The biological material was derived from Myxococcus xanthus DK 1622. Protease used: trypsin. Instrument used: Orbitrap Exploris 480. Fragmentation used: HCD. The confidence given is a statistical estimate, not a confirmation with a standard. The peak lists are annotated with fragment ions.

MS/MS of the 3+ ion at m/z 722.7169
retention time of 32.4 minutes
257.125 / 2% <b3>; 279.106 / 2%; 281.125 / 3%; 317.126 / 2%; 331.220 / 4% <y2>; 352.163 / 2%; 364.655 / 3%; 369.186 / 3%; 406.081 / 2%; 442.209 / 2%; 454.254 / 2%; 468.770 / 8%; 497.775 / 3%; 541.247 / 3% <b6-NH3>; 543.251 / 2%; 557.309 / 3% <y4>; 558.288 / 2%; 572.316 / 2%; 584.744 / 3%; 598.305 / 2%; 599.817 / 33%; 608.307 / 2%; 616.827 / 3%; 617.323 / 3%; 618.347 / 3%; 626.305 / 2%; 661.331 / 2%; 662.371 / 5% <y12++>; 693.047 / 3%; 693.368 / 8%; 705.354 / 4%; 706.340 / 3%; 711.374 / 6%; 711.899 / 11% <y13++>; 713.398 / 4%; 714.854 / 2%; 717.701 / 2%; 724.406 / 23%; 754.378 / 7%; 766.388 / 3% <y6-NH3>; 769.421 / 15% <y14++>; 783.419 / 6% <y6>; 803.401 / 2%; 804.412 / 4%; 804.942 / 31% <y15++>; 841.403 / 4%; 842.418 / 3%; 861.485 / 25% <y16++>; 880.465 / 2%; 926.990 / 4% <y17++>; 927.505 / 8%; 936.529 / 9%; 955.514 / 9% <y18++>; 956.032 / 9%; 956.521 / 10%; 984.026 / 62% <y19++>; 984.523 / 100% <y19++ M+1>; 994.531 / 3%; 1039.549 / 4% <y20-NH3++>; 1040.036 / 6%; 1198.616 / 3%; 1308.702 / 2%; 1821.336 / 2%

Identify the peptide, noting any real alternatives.
* AQGGMLADVVASAVIPEPERR: 99%

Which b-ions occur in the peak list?
b3.

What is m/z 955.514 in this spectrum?
Assignment for m/z 955.514: y18++, i.e. the last 18 residues (GMLADVVASAVIPEPERR), charge 2+.

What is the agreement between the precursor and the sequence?
Calculated m/z: 722.7160; error: +1.2 ppm.

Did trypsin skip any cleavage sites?
Count: 1. Location: after R20.